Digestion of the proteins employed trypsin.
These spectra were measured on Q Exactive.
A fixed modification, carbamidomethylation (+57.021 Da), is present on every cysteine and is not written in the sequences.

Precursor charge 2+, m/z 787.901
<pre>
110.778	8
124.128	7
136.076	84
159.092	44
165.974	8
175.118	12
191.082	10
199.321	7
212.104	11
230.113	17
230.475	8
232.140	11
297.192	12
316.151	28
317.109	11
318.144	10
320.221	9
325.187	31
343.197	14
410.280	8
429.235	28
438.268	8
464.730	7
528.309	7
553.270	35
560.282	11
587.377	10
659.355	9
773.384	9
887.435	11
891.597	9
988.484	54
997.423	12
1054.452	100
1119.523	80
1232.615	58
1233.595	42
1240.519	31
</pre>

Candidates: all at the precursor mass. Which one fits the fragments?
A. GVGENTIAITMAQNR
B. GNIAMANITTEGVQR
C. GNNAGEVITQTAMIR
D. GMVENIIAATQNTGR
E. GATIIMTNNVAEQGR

Answer: E, GATIIMTNNVAEQGR. Matched b and y ions stand at 1 for A, 1 for B, 1 for C, 2 for D and 11 for E.

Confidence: firm, 99%
Identified fragments: 175.118 is y1 | 212.104 is b3-H2O | 230.113 is b3 | 232.140 is y2 | 325.187 is b4-H2O | 343.197 is b4 | 438.268 is b5-H2O | 560.282 is y5 | 659.355 is y6 | 773.384 is y7 | 887.435 is y8 | 988.484 is y9 | 1119.523 is y10 | 1232.615 is y11